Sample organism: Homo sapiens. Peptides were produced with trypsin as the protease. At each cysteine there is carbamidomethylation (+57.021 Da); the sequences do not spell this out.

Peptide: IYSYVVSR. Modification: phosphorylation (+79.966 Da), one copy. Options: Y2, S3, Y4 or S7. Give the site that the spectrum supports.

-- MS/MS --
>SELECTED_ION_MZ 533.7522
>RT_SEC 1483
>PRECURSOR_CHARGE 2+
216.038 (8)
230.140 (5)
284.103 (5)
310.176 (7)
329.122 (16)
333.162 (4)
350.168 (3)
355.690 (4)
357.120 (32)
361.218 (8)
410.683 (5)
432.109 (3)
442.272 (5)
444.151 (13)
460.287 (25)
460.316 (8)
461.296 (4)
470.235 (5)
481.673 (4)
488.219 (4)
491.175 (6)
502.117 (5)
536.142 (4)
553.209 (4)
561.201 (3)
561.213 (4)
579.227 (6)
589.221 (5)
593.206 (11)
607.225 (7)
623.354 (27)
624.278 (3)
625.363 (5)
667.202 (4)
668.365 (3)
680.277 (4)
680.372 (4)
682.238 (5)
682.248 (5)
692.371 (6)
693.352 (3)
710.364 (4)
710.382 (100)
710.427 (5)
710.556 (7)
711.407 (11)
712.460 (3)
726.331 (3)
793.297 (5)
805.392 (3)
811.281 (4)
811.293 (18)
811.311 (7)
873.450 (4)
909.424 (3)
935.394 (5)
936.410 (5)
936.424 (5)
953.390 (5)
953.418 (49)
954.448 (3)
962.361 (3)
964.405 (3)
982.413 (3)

Agreement with y6(2+) at 355.690, b2 at 357.120 and y6 at 710.382 is found for Y2 but not for S3. The assignment to Y2 agrees with b2 at 357.120, y5 at 623.354 and y6 at 710.382, while the assignment to Y4 does not. b2 at 357.120, y5 at 623.354 and y6 at 710.382: consistent with Y2, not with S7. Site = Y2; peptide = IY(ph)SYVVSR.

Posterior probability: 99%
Ions assigned: 361.218: y3, 460.287: y4, 623.354: y5, 710.382: y6, 355.690: y6(2+), 953.418: y7, 357.120: b2, 444.151: b3, 607.225: b4, 442.272: y4-H2O, 692.371: y6-H2O, 693.352: y6-NH3, 935.394: y7-H2O, 329.122: a2, 350.168: internal-SYV